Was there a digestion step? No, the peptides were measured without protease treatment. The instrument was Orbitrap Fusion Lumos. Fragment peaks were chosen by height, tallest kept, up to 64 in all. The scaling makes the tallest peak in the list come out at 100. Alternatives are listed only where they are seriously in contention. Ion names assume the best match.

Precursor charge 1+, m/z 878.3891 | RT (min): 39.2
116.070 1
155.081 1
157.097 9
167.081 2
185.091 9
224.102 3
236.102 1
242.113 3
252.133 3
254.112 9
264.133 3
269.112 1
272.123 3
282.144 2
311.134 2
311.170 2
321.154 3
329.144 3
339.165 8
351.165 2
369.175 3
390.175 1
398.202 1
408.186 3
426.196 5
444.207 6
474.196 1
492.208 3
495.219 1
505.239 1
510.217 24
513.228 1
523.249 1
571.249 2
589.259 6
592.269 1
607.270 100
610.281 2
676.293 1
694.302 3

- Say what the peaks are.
  269.112: y2; 510.217: y5; 607.270: y6; 694.302: y7; 185.091: b2; 272.123: b3; 369.175: b4; 523.249: b6; 610.281: b7; 492.208: y5-H2O; 589.259: y6-H2O; 676.293: y7-H2O; 351.165: b4-H2O; 505.239: b6-H2O; 592.269: b7-H2O; 157.097: a2; 155.081: internal PG; 224.102: internal PGS-H2O; 242.113: internal PGS; 252.133: internal PPG; 264.133: internal PSP-H2O; 282.144: internal PSP; 329.144: internal PGSS; 339.165: internal SPPG; 426.196: internal PPGSS

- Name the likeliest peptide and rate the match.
  SPSPPGSSY [99%]

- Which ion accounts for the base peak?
  Assignment for m/z 607.270: y6, i.e. the last 6 residues (PPGSSY), charge 1+.

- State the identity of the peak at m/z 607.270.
  m/z 607.270 corresponds to y6, i.e. the last 6 residues (PPGSSY), charge 1+.

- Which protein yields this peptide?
  Nuclear receptor subfamily 4 group A member 3 (NR4A3, Q92570, Homo sapiens), residues 9 to 17.